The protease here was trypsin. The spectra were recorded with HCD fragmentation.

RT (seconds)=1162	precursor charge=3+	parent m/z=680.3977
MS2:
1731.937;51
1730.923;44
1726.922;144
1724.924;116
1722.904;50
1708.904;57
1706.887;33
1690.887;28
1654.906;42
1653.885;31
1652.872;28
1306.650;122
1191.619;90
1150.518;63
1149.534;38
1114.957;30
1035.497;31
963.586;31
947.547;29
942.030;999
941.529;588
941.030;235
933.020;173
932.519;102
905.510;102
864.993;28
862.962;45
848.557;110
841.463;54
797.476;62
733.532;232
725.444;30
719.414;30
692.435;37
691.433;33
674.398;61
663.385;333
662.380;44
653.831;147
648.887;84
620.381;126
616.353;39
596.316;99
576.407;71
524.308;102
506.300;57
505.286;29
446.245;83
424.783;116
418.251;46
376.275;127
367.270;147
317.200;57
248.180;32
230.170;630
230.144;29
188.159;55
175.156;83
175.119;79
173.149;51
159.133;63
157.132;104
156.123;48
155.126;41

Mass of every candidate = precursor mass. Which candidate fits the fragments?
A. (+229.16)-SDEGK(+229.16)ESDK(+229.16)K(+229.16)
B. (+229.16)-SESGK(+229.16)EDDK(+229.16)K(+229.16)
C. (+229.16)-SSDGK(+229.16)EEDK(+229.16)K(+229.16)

B, (+229.16)-SESGK(+229.16)EDDK(+229.16)K(+229.16). Matched fragment ions of the b and y series: 10 for A, 15 for B and 10 for C.

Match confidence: confident, 99%
Peak assignments:
- intact tag, 230.170
- b1, 317.200
- y2^2+, 367.270
- y1, 376.275
- a2, 418.251
- y3^2+, 424.783
- b2, 446.245
- a3, 505.286
- b7^2+, 596.316
- b8^2+, 653.831
- p-H2O^3+, 674.398
- y6^2+, 725.444
- y2, 733.532
- y8^2+, 797.476
- y3, 848.557
- b5, 947.547
- y4, 963.586
- b7, 1191.619
- b8, 1306.650